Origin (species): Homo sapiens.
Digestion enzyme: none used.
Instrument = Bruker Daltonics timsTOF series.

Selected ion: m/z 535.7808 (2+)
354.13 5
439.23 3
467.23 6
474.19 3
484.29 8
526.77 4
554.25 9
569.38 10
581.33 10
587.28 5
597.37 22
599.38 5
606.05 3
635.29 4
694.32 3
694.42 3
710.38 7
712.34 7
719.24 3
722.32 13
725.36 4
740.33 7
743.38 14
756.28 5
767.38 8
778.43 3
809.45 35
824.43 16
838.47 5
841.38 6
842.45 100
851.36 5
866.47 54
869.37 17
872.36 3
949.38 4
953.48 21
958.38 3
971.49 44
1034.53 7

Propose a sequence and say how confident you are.
VEVRLPDGW
ID confidence: 0.99

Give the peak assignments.
y7 842.45; b8 866.47; y8 971.49; b7 809.45; b5 597.37; y8-H2O 953.48; y7-H2O 824.43; y6 743.38; a5 569.38; b4 484.29; a8 838.47; y5 587.28; y6-H2O 725.36; b6 694.42; y4 474.19

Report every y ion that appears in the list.
y4, y5, y6, y7 and y8.

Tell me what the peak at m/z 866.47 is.
m/z 866.47 is due to b8, that is, the first 8 residues (VEVRLPDG), charge 1+.

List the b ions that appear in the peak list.
b4, b5, b6, b7 and b8.